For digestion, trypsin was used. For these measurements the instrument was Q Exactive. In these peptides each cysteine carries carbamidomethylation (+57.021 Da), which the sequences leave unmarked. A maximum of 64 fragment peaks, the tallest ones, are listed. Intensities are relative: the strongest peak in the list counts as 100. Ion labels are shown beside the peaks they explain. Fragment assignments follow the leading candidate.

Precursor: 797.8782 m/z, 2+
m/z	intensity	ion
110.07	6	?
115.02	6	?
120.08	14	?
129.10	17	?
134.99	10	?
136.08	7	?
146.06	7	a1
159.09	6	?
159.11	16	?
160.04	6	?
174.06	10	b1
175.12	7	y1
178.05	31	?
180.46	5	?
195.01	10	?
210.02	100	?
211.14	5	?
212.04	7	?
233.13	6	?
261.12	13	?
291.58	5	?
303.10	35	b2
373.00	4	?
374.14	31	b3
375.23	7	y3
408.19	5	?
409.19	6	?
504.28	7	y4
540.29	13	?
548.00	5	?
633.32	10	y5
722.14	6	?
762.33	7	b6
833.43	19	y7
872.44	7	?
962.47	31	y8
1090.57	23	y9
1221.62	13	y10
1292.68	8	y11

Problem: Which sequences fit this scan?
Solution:
#1 (+42.01)-MEAMKETVEESLR (99%)

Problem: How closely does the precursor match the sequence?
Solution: A theoretical m/z of 797.8762 puts the error at +2.5 ppm.

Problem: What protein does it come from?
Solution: Aldehyde dehydrogenase family 3 member F1 (ALDH3F1, Q70E96), residues 1 to 13; the same sequence is also encoded elsewhere (other genes: 2).

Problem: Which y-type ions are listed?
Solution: y1, y3, y4, y5, y7, y8, y9, y10 and y11.

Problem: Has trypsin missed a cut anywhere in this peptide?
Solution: Yes, 1; the enzyme did not cut after K5.